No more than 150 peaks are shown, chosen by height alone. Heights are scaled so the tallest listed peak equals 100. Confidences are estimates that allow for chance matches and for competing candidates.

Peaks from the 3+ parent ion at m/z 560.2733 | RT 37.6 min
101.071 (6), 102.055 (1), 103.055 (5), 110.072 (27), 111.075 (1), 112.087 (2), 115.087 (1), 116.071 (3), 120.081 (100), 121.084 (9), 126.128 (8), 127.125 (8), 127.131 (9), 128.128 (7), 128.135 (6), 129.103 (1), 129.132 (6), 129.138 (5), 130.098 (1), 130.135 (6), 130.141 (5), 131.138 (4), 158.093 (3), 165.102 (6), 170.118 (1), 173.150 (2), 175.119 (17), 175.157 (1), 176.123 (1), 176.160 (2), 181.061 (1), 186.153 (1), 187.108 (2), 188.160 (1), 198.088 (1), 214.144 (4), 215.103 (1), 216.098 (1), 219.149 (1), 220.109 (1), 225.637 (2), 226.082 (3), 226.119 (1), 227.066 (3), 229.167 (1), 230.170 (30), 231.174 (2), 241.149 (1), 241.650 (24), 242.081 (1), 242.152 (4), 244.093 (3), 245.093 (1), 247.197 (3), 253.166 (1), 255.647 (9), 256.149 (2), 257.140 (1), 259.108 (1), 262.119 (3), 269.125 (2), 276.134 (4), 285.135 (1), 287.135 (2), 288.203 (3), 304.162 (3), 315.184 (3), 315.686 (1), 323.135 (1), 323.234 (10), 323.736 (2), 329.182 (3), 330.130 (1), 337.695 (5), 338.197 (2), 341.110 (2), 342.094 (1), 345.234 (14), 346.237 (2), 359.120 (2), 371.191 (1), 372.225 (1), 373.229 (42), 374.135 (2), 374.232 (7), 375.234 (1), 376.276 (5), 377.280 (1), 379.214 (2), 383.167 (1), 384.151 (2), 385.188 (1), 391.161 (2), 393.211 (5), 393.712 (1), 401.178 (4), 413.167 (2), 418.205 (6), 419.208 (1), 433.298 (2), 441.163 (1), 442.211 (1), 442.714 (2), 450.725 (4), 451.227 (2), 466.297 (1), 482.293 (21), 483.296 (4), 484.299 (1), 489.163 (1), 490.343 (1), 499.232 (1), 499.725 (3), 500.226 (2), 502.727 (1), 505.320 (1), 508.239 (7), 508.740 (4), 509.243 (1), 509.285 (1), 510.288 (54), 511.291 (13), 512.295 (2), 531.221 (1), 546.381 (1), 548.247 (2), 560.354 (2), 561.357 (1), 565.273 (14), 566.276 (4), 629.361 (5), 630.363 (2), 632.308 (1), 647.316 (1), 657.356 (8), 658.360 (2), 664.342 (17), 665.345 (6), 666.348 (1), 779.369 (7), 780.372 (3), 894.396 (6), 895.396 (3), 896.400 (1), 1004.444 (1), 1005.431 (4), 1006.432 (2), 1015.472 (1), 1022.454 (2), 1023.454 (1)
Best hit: [+229.1629]-E[+14.0157]HFQDDVFNER
Estimated confidence: 90%
Modified residues: a TMT 6/10/11-plex tag on the N-terminus and methylation on E1 | Calculated mass: 1677.7950 Da | Mass error: +1.8 ppm | Matched intensity: 81% | Cleavages seen: 10 of 10 | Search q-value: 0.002 | Source protein: Nicotinamide phosphoribosyltransferase (Nampt, Q99KQ4) | Location: 89-99 | Protein's organism: Mus musculus | Observed mass: 1677.798 Da | Order taken from the database: none
Assigned peaks:
* 175.119 = y1
* 304.162 = y2
* 418.205 = y3
* 565.273 = y4
* 664.342 = y5
* 779.369 = y6
* 894.396 = y7
* 1022.454 = y8
* 373.229 = b1
* 510.288 = b2
* 255.647 = b2++
* 657.356 = b3
* 329.182 = b3++
* 393.211 = b4++
* 450.725 = b5++
* 1015.472 = b6
* 508.239 = b6++
* 158.093 = y1-NH3
* 287.135 = y2-NH3
* 401.178 = y3-NH3
* 548.247 = y4-NH3
* 647.316 = y5-NH3
* 1004.444 = y8-H2O
* 1005.431 = y8-NH3
* 502.727 = y8-H2O++
* 442.211 = b5-NH3++
* 499.232 = b6-H2O++
* 499.725 = b6-NH3++
* 345.234 = a1
* 482.293 = a2
* 629.361 = a3
* 187.108 = DV-CO internal
* 215.103 = DV internal
* 216.098 = QD-CO internal
* 244.093 = QD internal
* 257.140 = HF-CO internal
* 262.119 = FN internal
* 276.134 = FQ internal
* 285.135 = HF internal
* 330.130 = DDV internal
* 359.120 = QDD internal
* 391.161 = FQD internal
* 101.071 = imm(Q)
* 102.055 = imm(E)
* 110.072 = imm(H)
* 112.087 = imm(R-NH3)
* 120.081 = imm(F)
* 230.170 = intact tag
* 126.128 = reporter ion
* 127.125 = reporter ion
* 127.131 = reporter ion
* 128.128 = reporter ion
* 128.135 = reporter ion
* 129.132 = reporter ion
* 129.138 = reporter ion
* 130.135 = reporter ion
* 130.141 = reporter ion
* 131.138 = reporter ion
* 111.075 = imm(H) 13C
* 121.084 = imm(F) 13C
* 176.123 = y1 13C
* 231.174 = intact tag 13C
* 256.149 = b2++ 13C
* 346.237 = a1 13C
* 374.232 = b1 13C
* 375.234 = b1 13C2
* 393.712 = b4++ 13C
* 419.208 = y3 13C
* 442.714 = b5-NH3++ 13C
* 451.227 = b5++ 13C
* 483.296 = a2 13C
* 484.299 = a2 13C2
* 500.226 = b6-NH3++ 13C
* 508.740 = b6++ 13C
* 509.243 = b6++ 13C2
* 511.291 = b2 13C
* 512.295 = b2 13C2
* 566.276 = y4 13C
* 630.363 = a3 13C
* 658.360 = b3 13C
* 665.345 = y5 13C
* 666.348 = y5 13C2
* 780.372 = y6 13C
* 895.396 = y7 13C
* 896.400 = y7 13C2
* 1006.432 = y8-NH3 13C
* 1023.454 = y8 13C

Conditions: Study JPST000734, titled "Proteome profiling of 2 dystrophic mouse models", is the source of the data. Source species: Mus musculus. Recorded for this sample: strain: C57BL/6 background; material: tibialis anterior muscle; health: mixed: healthy and Duchenne muscular dystrophy models; time: 16 weeks of age; multiplexed genotypes: wild type, mdx, mdx52 (3 mice each); fraction: IEF fraction 55. The proteins had been digested by trypsin. Fragmentation was carried out by HCD, with Q Exactive as the instrument.